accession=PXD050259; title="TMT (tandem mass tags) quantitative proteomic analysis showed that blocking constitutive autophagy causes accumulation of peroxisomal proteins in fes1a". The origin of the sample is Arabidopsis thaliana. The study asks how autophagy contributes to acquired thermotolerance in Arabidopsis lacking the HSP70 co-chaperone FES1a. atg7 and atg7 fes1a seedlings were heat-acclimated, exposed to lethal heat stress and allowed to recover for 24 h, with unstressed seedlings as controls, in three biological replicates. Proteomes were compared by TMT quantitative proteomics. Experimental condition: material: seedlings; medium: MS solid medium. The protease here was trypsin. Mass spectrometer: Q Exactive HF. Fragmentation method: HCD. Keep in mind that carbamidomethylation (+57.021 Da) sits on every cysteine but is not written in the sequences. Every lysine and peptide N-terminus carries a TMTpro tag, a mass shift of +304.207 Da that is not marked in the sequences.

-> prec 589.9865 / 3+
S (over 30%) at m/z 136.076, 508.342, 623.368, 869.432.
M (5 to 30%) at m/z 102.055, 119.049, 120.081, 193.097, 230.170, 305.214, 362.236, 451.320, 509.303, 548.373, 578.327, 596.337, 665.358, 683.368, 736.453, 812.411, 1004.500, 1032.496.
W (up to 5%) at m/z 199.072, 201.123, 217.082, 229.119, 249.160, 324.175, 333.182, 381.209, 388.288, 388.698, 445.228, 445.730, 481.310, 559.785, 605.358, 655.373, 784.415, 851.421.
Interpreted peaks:
y1	451.32
y2	508.34
y3	623.37
y4	736.45
b1	362.24
b2	509.30
b3	596.34
b4	683.37
b5	812.41
b6	869.43
b7	1032.50
y3-H2O	605.36
b3-H2O	578.33
b4-H2O	665.36
b6-H2O	851.42
a2	481.31
a4	655.37
a5	784.42
a7	1004.50
SE-H2O internal	199.07
ID-CO internal	201.12
SE internal	217.08
ID internal	229.12
imm(E)	102.06
imm(F)	120.08
imm(Y)	136.08
intact tag	305.21
First choice: GFSSEGYIDGK
Reliability: 0.99
Calculated monoisotopic mass: 1766.9336 Da
Error: +2.3 ppm
Explained intensity: 88%
Bonds covered: 10 of 10
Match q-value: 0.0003